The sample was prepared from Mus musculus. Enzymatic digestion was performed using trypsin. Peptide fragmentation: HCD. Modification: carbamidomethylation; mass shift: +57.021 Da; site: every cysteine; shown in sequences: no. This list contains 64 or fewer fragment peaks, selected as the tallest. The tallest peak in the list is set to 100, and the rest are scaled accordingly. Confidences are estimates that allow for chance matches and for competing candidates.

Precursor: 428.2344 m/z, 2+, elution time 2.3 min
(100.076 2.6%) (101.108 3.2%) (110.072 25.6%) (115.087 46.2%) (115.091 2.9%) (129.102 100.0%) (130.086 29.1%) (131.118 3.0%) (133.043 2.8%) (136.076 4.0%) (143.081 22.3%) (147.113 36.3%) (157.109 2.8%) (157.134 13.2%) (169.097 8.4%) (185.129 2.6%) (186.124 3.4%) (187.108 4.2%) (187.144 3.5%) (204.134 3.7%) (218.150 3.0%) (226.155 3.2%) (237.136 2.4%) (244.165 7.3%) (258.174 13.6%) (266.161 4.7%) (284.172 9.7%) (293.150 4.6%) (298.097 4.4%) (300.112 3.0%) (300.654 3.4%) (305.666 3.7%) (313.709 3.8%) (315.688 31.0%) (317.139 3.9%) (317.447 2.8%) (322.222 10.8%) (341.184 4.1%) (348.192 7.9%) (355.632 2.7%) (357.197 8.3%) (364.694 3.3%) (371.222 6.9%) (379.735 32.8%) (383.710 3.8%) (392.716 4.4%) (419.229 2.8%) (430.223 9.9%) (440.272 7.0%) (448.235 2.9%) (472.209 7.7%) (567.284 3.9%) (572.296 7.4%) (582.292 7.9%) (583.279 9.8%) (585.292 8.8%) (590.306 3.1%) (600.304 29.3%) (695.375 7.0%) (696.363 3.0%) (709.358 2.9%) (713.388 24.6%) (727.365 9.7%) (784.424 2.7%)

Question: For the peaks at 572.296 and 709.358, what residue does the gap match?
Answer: The difference is 137.062, which corresponds to histidine (H), residue mass 137.059.

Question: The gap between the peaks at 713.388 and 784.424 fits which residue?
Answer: Spacing 71.036 -> alanine (A), residue mass 71.037.

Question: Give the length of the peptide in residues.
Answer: It has 7 residues.

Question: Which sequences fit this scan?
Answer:
#1 AALCRHK: very high

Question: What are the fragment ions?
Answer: 101.108 (immonium K) | 110.072 (immonium H) | 115.087 (a2) | 129.102 (y1-H2O) | 130.086 (y1-NH3) | 133.043 (immonium C(cam)) | 143.081 (b2) | 147.113 (y1) | 157.134 (internal AL-CO) | 185.129 (internal AL) | 266.161 (y2-H2O) | 284.172 (y2) | 300.654 (y4^2+) | 317.139 (internal CR) | 357.197 (y5^2+) | 392.716 (y6^2+) | 419.229 (parent-H2O^2+) | 430.223 (internal LCR) | 440.272 (y3) | 567.284 (internal LCRH) | 572.296 (b5) | 582.292 (y4-H2O) | 583.279 (y4-NH3) | 600.304 (y4) | 696.363 (y5-NH3) | 709.358 (b6) | 713.388 (y5) | 784.424 (y6)